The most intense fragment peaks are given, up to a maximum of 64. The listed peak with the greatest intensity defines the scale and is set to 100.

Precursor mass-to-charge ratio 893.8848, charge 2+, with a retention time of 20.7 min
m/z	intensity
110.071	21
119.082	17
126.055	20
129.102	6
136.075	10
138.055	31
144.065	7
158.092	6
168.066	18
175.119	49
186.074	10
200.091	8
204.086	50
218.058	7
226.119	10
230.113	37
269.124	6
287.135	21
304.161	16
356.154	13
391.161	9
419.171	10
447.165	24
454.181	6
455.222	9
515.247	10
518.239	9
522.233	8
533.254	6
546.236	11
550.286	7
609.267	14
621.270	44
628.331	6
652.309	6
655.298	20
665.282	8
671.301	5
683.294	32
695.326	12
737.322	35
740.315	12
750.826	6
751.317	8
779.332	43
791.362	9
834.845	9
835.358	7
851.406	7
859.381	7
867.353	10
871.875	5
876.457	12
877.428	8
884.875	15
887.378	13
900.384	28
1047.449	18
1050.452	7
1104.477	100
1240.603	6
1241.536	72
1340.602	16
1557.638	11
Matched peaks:
175.12: y1 +R
304.16: y2 +E
522.23: y4 +SM
609.27: y5 +S
737.32: y7 +GA
900.38: y8 +Y
1047.45: y9 +F
1104.48: y10 +G
1241.54: y11 +H
621.27: y11++
1340.60: y12 +V
750.83: y13++ +C(cam)
1557.64: y14 +G
779.33: y14++
230.11: b2 +TQ
287.14: b3 +G
447.17: b4 +C(cam)
546.24: b5 +V
683.29: b6 +H
740.32: b7 +G
887.38: b8 +F
1050.45: b9 +Y
158.09: y1-NH3
834.85: y15-NH3++
269.12: b3-H2O
665.28: b6-H2O
419.17: a4
518.24: a5
655.30: a6
859.38: a8
884.88: precursor-H2O++
218.06: GC(cam) internal
110.07: imm H
136.08: imm Y
Sequences that fit: {"TQGC(cam)VHGFYGASSMER": "99%"}
Mods: carbamidomethylation on C4; Intensity explained: 69%; Neutral mass: 1785.755 Da

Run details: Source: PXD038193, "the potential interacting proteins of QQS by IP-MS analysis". Sample origin: Arabidopsis thaliana. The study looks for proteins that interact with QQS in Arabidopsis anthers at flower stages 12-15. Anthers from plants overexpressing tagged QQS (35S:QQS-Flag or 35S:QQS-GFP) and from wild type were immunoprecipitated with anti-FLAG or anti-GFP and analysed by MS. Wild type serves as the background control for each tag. Experimental condition: material: anthers; time: flower stage 12-15; genotype: QQS overexpression (35S:QQS-Flag); extract: anti-FLAG immunoprecipitation. Proteins were digested with trypsin. MS2 spectra: HCD, acquired on LTQ.